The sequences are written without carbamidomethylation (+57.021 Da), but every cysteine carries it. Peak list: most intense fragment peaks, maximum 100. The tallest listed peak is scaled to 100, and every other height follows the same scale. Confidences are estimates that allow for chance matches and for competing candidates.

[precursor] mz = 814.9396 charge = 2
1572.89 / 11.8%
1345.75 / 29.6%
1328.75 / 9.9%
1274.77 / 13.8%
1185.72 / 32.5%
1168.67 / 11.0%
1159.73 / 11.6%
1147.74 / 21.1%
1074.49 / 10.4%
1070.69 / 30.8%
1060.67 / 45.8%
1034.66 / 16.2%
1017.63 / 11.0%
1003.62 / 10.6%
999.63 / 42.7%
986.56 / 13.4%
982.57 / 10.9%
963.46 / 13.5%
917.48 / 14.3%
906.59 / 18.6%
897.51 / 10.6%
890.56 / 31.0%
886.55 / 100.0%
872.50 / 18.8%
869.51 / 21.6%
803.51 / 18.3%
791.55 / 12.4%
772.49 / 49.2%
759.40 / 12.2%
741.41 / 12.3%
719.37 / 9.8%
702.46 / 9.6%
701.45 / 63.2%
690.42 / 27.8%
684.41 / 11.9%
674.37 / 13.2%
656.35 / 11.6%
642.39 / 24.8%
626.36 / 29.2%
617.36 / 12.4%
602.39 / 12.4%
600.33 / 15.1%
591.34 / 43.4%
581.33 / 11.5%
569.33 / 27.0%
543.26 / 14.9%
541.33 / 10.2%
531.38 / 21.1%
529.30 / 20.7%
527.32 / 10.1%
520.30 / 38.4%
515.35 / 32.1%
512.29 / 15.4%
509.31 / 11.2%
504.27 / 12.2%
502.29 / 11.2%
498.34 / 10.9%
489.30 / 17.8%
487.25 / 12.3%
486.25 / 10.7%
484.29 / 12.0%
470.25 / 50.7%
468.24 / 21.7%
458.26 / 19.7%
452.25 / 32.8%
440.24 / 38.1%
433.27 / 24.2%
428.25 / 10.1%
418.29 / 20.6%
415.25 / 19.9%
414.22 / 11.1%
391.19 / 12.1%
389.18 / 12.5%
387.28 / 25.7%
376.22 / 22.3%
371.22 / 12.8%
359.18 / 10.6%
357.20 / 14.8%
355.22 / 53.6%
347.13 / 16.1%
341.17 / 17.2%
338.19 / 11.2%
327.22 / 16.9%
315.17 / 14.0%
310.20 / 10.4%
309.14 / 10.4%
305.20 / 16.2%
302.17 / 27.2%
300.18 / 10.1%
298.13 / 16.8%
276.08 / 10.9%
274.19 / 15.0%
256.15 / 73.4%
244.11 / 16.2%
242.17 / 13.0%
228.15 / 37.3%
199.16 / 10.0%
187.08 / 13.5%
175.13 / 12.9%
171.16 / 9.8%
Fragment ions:
| m/z | ion |
|---|---|
| 228.15 | a2 |
| 256.15 | b2 |
| 302.17 | y3-NH3 |
| 327.22 | a3 |
| 338.19 | b3-NH3 |
| 355.22 | b3 |
| 359.18 | y4-NH3 |
| 376.22 | y4 |
| 415.25 | y5-H2O |
| 433.27 | y5 |
| 452.25 | b4-H2O |
| 470.25 | b4 |
| 502.29 | y6-H2O or y11++ |
| 520.30 | y6 |
| 541.33 | a5 |
| 569.33 | b5 |
| 591.34 | y7 |
| 626.36 | b6 |
| 690.42 | y8 |
| 803.51 | y9 |
| 872.50 | y10-H2O |
| 890.56 | y10 |
| 986.56 | y11-NH3 |
| 1003.62 | y11 |
| 1060.67 | y12 |
| 1159.73 | y13 |
| 1168.67 | a12 |
| 1274.77 | y14 |
Best hit: (fo)-NLVDVGLSLVASGGTAK
Estimated probability: 0.85
PTMs: formylation on the N-terminus; Elemental formula: C70H121N19O25; Precursor mass error: -8.3 ppm; Intensity explained: 36%; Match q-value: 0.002; Protein's organism: Sparus aurata; Neutral mass: 1627.865 Da

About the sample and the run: Taxon: Sparus aurata. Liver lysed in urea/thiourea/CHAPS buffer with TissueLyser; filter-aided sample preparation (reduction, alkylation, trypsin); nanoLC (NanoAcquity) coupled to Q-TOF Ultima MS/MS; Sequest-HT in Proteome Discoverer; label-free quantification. Conditions of this sample: material: liver (pool of three fish); time: t2 (end of 4-week cold maintenance at 11 °C); medium: experimental feed formulation; setting: recirculating aquaculture system tanks; extract: urea/thiourea/CHAPS protein extract, filter-aided tryptic digest. Digestion: trypsin. Acquisition instrument: Q-Tof Ultima. Fragment tolerance: 0.5 m/z.